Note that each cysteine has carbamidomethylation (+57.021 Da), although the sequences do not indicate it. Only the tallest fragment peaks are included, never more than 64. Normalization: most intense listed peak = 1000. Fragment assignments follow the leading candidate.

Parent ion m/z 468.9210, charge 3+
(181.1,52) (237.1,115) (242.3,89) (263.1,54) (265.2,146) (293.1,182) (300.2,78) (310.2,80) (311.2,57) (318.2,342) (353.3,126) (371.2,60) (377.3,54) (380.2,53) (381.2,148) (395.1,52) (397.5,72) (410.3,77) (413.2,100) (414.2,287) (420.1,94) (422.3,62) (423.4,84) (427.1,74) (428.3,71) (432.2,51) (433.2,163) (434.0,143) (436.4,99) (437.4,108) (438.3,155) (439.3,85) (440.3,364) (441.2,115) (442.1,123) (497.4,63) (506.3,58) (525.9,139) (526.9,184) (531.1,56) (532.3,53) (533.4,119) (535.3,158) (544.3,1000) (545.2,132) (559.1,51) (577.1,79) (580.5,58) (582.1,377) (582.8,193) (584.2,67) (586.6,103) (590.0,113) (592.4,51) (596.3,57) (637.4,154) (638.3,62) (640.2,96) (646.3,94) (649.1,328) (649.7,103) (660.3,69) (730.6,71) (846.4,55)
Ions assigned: 318.2 y2 +YK(+8.01) | 433.2 y3 +D | 525.9 y8(2+) | 582.1 y9(2+) +L | 646.3 y10(2+) +Q | 242.3 b2 +LQ | 544.3 b9(2+) | 300.2 y2-H2O | 535.3 b9-H2O(2+)
Peptide: LQLHESQK(+8.01)DYK(+8.01)
Estimated probability: 0.99
Mods: a heavy SILAC label on K8 and a heavy SILAC label on K11
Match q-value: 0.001
From protein: Src substrate cortactin (CTTN, Q14247)
Taxon: Homo sapiens
Measured neutral mass: 1403.741 Da

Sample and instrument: The sample is from Homo sapiens. The study identifies interaction partners of the retromer-associated sorting nexin SNX3 in human cells to understand how SNX3-retromer sorts the Wnt chaperone Wntless. GFP, GFP-SNX3 and GFP-SNX12 expressing RPE-1 cells were SILAC-labelled, immunoisolated with GFP traps, pooled and analysed together in one multiplexed LC-MS/MS dataset. The sample: strain: RPE-1; material: cell lysate; extract: GFP nanotrap immunoprecipitation; silac channels: GFP (light), GFP-SNX3 (medium), GFP-SNX12 (heavy). Digestion enzyme: trypsin. MS instrument: LTQ Orbitrap Velos | fragmentation: CID. Fragment m/z values are accurate only to about 0.5.